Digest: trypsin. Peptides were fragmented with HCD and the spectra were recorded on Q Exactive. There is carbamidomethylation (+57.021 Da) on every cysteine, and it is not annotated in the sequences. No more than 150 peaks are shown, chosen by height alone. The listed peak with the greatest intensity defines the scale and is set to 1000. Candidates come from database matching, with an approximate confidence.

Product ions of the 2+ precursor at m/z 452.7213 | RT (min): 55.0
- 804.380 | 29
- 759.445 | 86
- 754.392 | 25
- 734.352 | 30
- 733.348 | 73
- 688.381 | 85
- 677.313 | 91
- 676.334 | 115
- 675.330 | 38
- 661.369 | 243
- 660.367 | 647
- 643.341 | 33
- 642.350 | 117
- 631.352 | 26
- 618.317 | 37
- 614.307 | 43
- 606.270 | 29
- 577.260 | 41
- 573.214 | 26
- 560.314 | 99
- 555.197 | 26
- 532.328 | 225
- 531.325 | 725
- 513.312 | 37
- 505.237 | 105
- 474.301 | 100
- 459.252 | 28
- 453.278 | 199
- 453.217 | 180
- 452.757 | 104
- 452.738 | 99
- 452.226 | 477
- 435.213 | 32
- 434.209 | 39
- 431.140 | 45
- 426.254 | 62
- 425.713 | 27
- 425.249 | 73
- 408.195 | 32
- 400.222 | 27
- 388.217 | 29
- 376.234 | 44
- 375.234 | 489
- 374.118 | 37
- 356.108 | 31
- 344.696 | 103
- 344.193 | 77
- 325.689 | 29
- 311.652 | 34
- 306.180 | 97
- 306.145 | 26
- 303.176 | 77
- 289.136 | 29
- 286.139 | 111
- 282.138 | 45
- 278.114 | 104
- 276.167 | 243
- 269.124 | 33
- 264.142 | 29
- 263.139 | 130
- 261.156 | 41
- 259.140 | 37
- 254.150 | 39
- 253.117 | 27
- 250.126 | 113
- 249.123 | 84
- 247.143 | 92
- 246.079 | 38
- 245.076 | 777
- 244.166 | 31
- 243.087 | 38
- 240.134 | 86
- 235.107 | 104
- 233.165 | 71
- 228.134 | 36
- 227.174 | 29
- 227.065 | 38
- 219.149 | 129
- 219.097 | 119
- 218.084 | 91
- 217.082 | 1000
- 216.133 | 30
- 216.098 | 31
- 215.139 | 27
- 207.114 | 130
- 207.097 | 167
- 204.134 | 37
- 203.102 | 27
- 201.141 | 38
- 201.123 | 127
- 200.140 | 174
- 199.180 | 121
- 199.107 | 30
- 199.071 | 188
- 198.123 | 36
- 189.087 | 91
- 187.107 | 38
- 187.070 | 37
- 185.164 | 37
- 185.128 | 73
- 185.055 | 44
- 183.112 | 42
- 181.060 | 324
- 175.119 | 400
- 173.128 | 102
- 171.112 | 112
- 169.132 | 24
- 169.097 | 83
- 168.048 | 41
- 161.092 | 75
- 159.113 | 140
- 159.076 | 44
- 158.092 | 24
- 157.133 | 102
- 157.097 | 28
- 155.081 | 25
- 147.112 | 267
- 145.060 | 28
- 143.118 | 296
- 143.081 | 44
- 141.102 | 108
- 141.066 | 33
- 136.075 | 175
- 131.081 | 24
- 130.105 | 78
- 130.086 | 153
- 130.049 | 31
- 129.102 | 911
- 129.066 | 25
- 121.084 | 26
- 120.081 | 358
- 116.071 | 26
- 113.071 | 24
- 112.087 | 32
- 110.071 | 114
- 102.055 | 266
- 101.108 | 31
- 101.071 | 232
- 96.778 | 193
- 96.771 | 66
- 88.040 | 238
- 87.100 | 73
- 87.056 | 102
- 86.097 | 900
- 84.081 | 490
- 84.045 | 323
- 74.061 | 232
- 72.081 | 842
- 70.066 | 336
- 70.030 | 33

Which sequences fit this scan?
DEEGVVTR
Match probability: 99%

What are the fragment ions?
imm. V = 72.081; imm. T = 74.061; imm. E-H2O = 84.045; a1 = 88.040; imm. E = 102.055; imm. R-NH3 = 112.087; y1-NH3 = 158.092; y1 = 175.119; a2 = 217.082; a2 13C = 218.084; b2-H2O = 227.065; b2 = 245.076; b2 13C = 246.079; y2-NH3 = 259.140; y2 = 276.167; internal EGV = 286.139; b3-H2O = 356.108; b3 = 374.118; y3 = 375.234; y3 13C = 376.234; b4 = 431.140; y4 = 474.301; y5-H2O = 513.312; y5 = 531.325; y5 13C = 532.328; y6-H2O = 642.350; y6-NH3 = 643.341; y6 = 660.367; y6 13C = 661.369

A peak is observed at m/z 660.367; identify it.
m/z 660.367 is y6: the last 6 residues (EGVVTR), charge 1+.

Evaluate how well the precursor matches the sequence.
The deviation from the calculated m/z of 452.7222 is -1.9 ppm.